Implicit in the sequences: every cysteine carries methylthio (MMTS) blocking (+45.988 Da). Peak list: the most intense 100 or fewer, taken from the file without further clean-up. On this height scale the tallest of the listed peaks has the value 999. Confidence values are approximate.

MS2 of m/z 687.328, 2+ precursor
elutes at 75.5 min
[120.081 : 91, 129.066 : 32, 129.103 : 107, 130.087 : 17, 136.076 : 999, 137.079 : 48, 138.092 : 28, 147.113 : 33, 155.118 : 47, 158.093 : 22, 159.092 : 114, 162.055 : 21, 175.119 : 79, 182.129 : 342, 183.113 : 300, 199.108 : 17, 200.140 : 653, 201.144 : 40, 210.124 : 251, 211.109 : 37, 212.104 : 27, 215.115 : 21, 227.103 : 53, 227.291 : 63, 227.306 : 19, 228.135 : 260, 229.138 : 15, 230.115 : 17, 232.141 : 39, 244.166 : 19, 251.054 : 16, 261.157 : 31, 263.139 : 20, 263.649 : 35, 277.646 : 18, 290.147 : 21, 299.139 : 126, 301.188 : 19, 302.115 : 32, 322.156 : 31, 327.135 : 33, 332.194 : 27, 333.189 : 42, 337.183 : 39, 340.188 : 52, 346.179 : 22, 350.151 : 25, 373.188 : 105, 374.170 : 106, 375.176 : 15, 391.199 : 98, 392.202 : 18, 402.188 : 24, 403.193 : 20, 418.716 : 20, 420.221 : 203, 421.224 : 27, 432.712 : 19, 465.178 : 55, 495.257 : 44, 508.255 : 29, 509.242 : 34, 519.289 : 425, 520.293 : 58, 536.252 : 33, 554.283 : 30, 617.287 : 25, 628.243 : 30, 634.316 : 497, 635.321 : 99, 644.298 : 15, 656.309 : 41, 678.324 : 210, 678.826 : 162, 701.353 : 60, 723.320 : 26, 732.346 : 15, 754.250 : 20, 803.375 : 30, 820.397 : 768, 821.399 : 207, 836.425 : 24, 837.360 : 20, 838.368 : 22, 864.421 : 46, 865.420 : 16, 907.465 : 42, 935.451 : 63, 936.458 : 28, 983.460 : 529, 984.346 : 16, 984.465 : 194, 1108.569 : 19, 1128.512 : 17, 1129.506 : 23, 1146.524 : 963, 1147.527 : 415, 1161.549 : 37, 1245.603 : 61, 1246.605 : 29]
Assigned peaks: 175.119 [y1 +R]; 232.141 [y2 +G]; 333.189 [y3 +T]; 420.221 [y4 +S]; 519.289 [y5 +V]; 634.316 [y6 +D]; 820.397 [y7 +W]; 983.460 [y8 +Y]; 1146.524 [y9 +Y]; 1245.603 [y10 +V]; 228.135 [b2 +QV]; 391.199 [b3 +Y]; 158.093 [y1-NH3]; 215.115 [y2-NH3]; 617.287 [y6-NH3]; 803.375 [y7-NH3]; 402.188 [y7-NH3^2]; 1128.512 [y9-H2O]; 1129.506 [y9-NH3]; 210.124 [b2-H2O]; 211.109 [b2-NH3]; 373.188 [b3-H2O]; 374.170 [b3-NH3]; 536.252 [b4-H2O]; 723.320 [b5-NH3]; 837.360 [b6-H2O]; 200.140 [a2]; 678.324 [parent-H2O^2]; 263.139 [internal VY]; 299.139 [internal YY-CO]; 302.115 [internal WD]; 322.156 [internal YW-CO]; 327.135 [internal YY]; 350.151 [internal YW]; 465.178 [internal YWD]; 628.243 [internal YYWD]; 136.076 [Y immonium]; 159.092 [W immonium]; 137.079 [Y immonium iso1]; 201.144 [a2 iso1]; 229.138 [b2 iso1]; 375.176 [b3-NH3 iso1]; 392.202 [b3 iso1]; 421.224 [y4 iso1]; 520.293 [y5 iso1]; 635.321 [y6 iso1]; 678.826 [parent-H2O^2 iso1]; 821.399 [y7 iso1]; 984.465 [y8 iso1]; 1147.527 [y9 iso1]; 1246.605 [y10 iso1]
Ranking:
  QVYYWDVSTGR 99%
Formula: C63H88N16O19
Calculated mass: 1372.6412 Da
Matched intensity: 79%
Backbone bonds with an ion: 10 of 10
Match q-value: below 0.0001
Neutral mass: 1372.641 Da
Order taken from the database: none

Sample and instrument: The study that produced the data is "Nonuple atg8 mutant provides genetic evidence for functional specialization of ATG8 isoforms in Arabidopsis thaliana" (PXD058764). The sample is from Arabidopsis thaliana. Recorded for this sample: strain: Col-0; material: seedlings, 7-day-old; extract: streptavidin pull-down of biotinylated proteins, on-bead trypsin digest. Protease for the digest: trypsin. Measured on Orbitrap Exploris 480 (HCD).